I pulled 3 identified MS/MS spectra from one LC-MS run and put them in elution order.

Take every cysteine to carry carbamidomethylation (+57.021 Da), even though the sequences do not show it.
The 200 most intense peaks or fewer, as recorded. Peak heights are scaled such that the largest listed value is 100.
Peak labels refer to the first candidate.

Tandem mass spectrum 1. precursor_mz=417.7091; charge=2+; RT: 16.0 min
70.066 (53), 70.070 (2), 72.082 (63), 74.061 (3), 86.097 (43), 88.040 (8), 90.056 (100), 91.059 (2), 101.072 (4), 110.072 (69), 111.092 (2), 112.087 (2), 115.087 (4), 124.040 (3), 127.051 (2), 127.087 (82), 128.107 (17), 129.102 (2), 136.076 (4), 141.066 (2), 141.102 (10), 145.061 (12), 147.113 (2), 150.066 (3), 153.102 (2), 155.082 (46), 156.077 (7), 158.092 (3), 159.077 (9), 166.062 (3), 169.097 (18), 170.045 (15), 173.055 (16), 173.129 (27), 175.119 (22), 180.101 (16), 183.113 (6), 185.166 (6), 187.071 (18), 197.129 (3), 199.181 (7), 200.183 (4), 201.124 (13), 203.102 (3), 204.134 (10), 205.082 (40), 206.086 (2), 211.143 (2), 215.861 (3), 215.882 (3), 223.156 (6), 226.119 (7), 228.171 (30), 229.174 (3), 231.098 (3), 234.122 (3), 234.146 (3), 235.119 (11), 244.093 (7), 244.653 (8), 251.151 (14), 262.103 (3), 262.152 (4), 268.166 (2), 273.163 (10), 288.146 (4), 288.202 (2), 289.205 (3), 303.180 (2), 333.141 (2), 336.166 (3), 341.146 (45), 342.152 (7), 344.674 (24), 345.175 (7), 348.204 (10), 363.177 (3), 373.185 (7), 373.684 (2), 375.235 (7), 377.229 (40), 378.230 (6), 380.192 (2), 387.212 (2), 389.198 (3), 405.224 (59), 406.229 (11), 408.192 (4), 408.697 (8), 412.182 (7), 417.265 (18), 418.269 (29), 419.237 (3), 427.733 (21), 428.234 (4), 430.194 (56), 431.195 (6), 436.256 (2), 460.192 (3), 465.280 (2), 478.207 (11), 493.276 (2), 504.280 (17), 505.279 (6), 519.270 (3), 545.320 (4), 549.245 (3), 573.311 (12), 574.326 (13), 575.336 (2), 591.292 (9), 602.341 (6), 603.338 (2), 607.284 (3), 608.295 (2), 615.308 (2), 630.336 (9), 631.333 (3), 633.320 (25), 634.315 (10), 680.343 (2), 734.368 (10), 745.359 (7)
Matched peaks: y1 90.056, y2 205.082, y3 262.103, y4 333.141, y5 430.194, y7 680.343, y8²⁺ 389.198, b2 155.082, b3 268.166, b4 405.224, b6 573.311, b7 630.336, b8 745.359, b8²⁺ 373.185, y2-H2O 187.071, y3-H2O 244.093, y5-H2O 412.182, y6-H2O 549.245, y8-H2O²⁺ 380.192, b4-H2O 387.212, a2 127.087, a4 377.229, a6 545.320, a7 602.341, int(PA-CO) 141.102, int(GD-CO) 145.061, int(PA) 169.097, int(GD) 173.055, int(PL) 211.143, int(LH-CO) 223.156, int(PAG) 226.119, int(HP) 235.119, int(LH) 251.151, int(PAGD) 341.146, int(PLH) 348.204, int(HPAG) 363.177, int(LHPA) 419.237, Imm-P 70.066, Imm-L/I 86.097, Imm-D 88.040, Imm-H 110.072, y1 isotope 91.059, y2 isotope 206.086, int(PAGD) isotope 342.152, b8²⁺ isotope 373.684, a4 isotope 378.230, b4 isotope 406.229, y5 isotope 431.195, b7 isotope 631.333
Shortlist: {"GPLHPAGDA": 0.99}
Matched intensity: 60% | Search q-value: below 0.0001 | Protein match: Aldo/keto reductase (FRAAL0602, Q0RT27) | Organism: Frankia alni | Residues whose order the peaks leave open: none

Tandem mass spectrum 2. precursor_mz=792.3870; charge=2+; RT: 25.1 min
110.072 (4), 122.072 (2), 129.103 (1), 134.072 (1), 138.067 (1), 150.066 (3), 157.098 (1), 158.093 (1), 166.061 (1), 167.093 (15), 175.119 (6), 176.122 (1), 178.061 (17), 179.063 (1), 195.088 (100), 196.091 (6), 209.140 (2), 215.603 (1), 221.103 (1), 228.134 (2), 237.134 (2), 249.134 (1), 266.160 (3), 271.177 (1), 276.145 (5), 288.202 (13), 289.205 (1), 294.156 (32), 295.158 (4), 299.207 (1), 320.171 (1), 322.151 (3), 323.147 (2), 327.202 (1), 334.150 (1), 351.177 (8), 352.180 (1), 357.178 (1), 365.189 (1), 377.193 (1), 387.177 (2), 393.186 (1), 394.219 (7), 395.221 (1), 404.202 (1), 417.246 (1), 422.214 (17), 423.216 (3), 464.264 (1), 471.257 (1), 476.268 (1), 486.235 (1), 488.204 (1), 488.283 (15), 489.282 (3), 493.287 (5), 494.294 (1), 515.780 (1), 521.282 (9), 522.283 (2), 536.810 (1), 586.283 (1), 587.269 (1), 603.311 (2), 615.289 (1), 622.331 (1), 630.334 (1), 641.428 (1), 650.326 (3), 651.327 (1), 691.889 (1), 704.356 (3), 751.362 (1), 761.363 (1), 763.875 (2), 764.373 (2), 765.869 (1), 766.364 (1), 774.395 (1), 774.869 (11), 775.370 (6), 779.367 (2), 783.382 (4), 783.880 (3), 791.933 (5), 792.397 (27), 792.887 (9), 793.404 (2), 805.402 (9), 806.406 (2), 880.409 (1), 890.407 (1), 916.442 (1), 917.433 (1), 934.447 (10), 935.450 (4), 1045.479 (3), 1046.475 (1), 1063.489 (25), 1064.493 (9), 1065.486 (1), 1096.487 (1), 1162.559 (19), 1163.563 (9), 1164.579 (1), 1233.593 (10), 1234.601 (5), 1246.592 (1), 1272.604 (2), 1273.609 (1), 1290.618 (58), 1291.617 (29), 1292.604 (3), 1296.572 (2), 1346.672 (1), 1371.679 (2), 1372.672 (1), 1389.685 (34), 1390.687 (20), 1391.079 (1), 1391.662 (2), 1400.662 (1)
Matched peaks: y1 175.119, y2 288.202, y3 417.246, y4 488.283, y5 603.311, y6 704.356, y7 805.402, y8 934.447, y9 1063.489, y10 1162.559, y11 1233.593, y12 1290.618, y13 1389.685, y14²⁺ 763.875, b2 195.088, b3 294.156, b4 351.177, b5 422.214, b6 521.282, b7 650.326, b8 779.367, b9 880.409, b11 1096.487, b13 1296.572, y1-NH3 158.093, y2-NH3 271.177, y4-NH3 471.257, y5-NH3 586.283, y8-H2O 916.442, y9-H2O 1045.479, y12-H2O 1272.604, y13-H2O 1371.679, b3-H2O 276.145, b5-H2O 404.202, b8-H2O 761.363, a2 167.093, a3 266.160, a5 394.219, a6 493.287, a7 622.331, p-H2O²⁺ 783.382, int(VG-CO) 129.103, int(VG) 157.098, int(HV-CO) 209.140, int(VGA) 228.134, int(HV) 237.134, int(VGAV) 327.202, int(GAVE) 357.178, Imm-H 110.072, y1 isotope 176.122, b2 isotope 196.091, y2 isotope 289.205, b3 isotope 295.158, b4 isotope 352.180, a5 isotope 395.221, b5 isotope 423.216, y4 isotope 489.282, a6 isotope 494.294, b6 isotope 522.283, b7 isotope 651.327, y14²⁺ isotope 764.373, p-H2O²⁺ isotope 783.880, y7 isotope 806.406, y8 isotope 935.450, y9-H2O isotope 1046.475, y9 isotope 1064.493, y10 isotope 1163.563, y11 isotope 1234.601, y12-H2O isotope 1273.609, y12 isotope 1291.617, y13-H2O isotope 1372.672, y13 isotope 1390.687
Shortlist: {"GHVGAVEETTDAELR": 0.99}
Matched intensity: 83% | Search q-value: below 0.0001 | Protein match: Short-chain oxidoreductase (FRAAL4427, Q0RHF9) | Organism: Frankia alni | Residues whose order the peaks leave open: none

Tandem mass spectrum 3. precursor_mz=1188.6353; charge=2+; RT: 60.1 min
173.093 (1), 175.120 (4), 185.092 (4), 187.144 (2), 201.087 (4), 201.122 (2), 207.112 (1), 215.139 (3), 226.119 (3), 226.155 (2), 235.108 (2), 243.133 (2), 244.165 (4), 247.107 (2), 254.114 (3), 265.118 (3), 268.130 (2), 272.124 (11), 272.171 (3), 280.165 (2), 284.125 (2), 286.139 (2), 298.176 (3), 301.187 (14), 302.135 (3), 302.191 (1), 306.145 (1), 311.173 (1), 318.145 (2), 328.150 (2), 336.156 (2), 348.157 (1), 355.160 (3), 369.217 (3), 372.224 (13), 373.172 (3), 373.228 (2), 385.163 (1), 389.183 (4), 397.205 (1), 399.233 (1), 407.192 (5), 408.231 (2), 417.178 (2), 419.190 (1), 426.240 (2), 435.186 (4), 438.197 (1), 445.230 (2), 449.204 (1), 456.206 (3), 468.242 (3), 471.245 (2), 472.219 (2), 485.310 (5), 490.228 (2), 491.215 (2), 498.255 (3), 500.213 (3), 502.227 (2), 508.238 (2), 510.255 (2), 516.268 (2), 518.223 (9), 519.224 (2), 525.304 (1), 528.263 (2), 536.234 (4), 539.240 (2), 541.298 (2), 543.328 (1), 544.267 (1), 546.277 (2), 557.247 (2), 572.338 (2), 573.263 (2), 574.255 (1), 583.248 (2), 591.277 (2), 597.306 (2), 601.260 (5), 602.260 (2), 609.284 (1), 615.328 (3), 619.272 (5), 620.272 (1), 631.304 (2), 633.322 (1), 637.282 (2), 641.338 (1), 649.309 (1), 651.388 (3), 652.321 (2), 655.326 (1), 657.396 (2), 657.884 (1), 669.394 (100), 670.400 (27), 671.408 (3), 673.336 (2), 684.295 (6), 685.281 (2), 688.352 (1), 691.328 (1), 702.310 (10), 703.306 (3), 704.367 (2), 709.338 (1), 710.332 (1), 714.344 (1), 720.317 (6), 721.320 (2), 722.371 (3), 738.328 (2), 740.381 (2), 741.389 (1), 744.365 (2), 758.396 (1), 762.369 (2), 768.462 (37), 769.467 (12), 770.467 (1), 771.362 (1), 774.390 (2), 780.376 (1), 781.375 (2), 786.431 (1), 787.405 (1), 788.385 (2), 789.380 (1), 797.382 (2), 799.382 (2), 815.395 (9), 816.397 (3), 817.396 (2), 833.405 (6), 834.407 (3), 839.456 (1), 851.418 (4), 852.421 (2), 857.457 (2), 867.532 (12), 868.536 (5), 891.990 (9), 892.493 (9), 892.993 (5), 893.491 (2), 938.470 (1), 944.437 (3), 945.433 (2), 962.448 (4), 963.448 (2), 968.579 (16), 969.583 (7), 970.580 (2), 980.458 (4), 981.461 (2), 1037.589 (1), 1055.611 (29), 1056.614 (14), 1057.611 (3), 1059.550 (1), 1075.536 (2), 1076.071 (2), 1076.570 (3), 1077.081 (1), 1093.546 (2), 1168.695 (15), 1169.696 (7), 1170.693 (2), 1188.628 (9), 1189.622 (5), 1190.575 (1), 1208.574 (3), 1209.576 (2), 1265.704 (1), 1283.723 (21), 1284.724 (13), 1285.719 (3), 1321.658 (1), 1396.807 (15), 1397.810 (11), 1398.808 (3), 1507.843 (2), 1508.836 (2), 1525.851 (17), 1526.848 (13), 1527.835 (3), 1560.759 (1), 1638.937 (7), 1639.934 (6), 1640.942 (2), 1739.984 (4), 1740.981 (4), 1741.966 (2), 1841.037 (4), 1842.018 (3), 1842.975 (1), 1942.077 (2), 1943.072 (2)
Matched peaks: y2 244.165, y3 301.187, y4 372.224, y5 485.310, y6 572.338, y7 669.394, y8 768.462, y9 867.532, y10 968.579, y11 1055.611, y12 1168.695, y13 1283.723, y14 1396.807, y15 1525.851, y16 1638.937, y17 1739.984, y18 1841.037, y19 1942.077, b2 201.087, b3 272.124, b4 435.186, b5 536.234, b6 637.282, b7 738.328, b8 851.418, b9 980.458, b10 1093.546, b11 1208.574, b12 1321.658, y2-H2O 226.155, y7-H2O 651.388, y13-H2O 1265.704, y15-H2O 1507.843, b3-H2O 254.114, b4-H2O 417.178, b5-H2O 518.223, b6-H2O 619.272, b7-H2O 720.317, b8-H2O 833.405, b9-H2O 962.448, b10-H2O 1075.536, a2 173.093, a4 407.192, a5 508.238, a6 609.284, a7 710.332, p²⁺ 1188.628, int(PS) 185.092, int(TL-CO) 187.144, int(LS) 201.122, int(AY-CO) 207.112, int(TL) 215.139, int(AGP) 226.119, int(AY) 235.108, int(LE) 243.133, int(YT-H2O) 247.107, int(YT) 265.118, int(PSL-H2O) 280.165, int(PSL) 298.176, int(AAY) 306.145, int(AYT-H2O) 318.145, int(AYT) 336.156, int(TTLE) 445.230, int(LELD) 471.245, y3 isotope 302.191, y4 isotope 373.228, b5-H2O isotope 519.224, b6-H2O isotope 620.272, y7 isotope 670.400, y7 2nd isotope 671.408, b7-H2O isotope 721.320, y8 isotope 769.467, y8 2nd isotope 770.467, b8-H2O isotope 834.407, b8 isotope 852.421, y9 isotope 868.536, b9-H2O isotope 963.448, y10 isotope 969.583, y10 2nd isotope 970.580, b9 isotope 981.461, y11 isotope 1056.614, y11 2nd isotope 1057.611, y12 isotope 1169.696, y12 2nd isotope 1170.693, b11 isotope 1209.576, y13 isotope 1284.724, y13 2nd isotope 1285.719, y14 isotope 1397.810, y14 2nd isotope 1398.808, y15-H2O isotope 1508.836, y15 isotope 1526.848, y16 isotope 1639.934, y16 2nd isotope 1640.942, y17 isotope 1740.981, y19 isotope 1943.072
Shortlist: {"EAAYTTTLELDLSTVVPSLAGPK": 0.99}
Matched intensity: 72% | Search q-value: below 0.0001 | Protein match: Aconitate hydratase A (acnA, Q0RP21) | Organism: Frankia alni | Residues whose order the peaks leave open: E1-A2, P22-K23

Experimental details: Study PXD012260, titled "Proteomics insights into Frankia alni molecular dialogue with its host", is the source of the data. Source species: Frankia alni ACN14a. The sample: strain: ACN14a. Enzymatic digestion was performed using trypsin. Mass spectrometer: Q Exactive.